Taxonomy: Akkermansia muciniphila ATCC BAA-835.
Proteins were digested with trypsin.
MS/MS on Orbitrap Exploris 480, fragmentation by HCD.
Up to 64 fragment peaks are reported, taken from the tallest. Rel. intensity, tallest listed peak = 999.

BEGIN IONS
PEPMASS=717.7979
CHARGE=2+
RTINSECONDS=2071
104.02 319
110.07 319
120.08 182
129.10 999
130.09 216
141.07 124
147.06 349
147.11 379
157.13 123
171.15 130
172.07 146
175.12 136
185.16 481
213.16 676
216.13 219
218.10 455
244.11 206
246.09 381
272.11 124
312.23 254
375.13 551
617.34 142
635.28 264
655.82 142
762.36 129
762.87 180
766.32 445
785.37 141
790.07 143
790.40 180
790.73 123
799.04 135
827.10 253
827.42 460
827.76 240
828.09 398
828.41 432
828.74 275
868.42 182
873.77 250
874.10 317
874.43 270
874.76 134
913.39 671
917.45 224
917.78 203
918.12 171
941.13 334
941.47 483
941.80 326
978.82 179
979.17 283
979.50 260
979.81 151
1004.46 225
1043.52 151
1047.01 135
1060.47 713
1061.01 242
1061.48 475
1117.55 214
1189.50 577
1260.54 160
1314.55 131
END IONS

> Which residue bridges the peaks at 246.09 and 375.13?
The gap comes to 129.04. The residue that fits is glutamate (E), residue mass 129.04.

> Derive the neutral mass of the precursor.
From (m/z − 1.00728) × 2 we get 1433.581 Da.

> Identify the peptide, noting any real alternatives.
1. C(+71.04)AEFFMMEEAR	probable

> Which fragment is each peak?
1060.47 [y(8)], 913.39 [y(7)], 1189.50 [y(9)], 375.13 [b(3)], 218.10 [a(2)], 766.32 [y(6)], 246.09 [b(2)], 147.06 [a(1)], 635.28 [y(5)], 120.08 [immonium F], 1260.54 [y(10)], 175.12 [y(1)]

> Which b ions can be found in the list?
b2 and b3.

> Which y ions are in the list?
y1, y5, y6, y7, y8, y9 and y10.

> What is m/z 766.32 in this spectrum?
The peak at m/z 766.32 belongs to y(6), i.e. the last 6 residues (MMEEAR), charge 1+.

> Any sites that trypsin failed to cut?
The peptide contains none.